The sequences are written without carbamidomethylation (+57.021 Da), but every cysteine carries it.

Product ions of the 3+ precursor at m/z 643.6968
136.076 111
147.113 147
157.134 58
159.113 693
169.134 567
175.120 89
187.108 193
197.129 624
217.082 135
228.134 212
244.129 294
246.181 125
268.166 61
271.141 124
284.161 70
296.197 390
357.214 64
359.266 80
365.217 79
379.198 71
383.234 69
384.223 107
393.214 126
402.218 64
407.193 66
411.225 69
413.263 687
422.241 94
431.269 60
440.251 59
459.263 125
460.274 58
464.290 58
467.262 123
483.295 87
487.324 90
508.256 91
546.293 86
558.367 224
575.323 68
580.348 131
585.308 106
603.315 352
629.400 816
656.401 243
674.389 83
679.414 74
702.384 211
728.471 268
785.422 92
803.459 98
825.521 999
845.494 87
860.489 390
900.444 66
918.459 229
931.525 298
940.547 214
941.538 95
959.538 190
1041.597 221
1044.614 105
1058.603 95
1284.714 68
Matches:
1) SVPVVYSGVTDPVAAQLVK (prob. 99%)
Modifications: none; Molecular formula: C88H145N21O27; Monoisotopic mass: 1928.0619 Da; Precursor error: +3.5 ppm; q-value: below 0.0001; Measured neutral mass: 1928.069 Da; Residues whose order the peaks leave open: S1-V2, V5-Y6, S7-V9
Peak annotations:
- 147.113: y1
- 246.181: y2
- 359.266: y3
- 487.324: y4
- 558.367: y5
- 629.400: y6
- 728.471: y7
- 825.521: y8
- 413.263: y8 2+
- 940.547: y9
- 1041.597: y10
- 1284.714: y13
- 187.108: b2
- 284.161: b3
- 383.234: b4
- 365.217: b4-H2O
- 464.290: b5-H2O
- 159.113: a2
- 169.134: int VP-CO
- 197.129: int VP
- 217.082: int TD
- 268.166: int PVA
- 271.141: int AAQ
- 296.197: int VPV
- 384.223: int AAQL
- 407.193: int VYSG
- 459.263: int PVVY
- 467.262: int PVAAQ
- 546.293: int PVVYS
- 580.348: int PVAAQL
- 603.315: int PVVYSG
- 136.076: Imm-Y
Probable co-eluting peptide: SGVLAGFPVVDVK (2+), giving b3 244.129, b4 357.214, y6 656.401, y8 860.489, y9 931.525, y10 1044.614

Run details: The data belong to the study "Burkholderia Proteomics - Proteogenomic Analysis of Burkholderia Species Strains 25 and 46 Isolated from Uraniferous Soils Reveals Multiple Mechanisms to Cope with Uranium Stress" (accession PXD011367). Sample source (organism): Burkholderia sp. H5.7(2011). Sample details: strain: SRS-46; genome: SAMN08567954; material: cells; treatment: untreated (no uranium); dose: 0 µM uranium; time: 1 day; medium: 4 M medium with 0.04% yeast extract. Enzyme used for proteolysis: trypsin. Instrument = Q Exactive.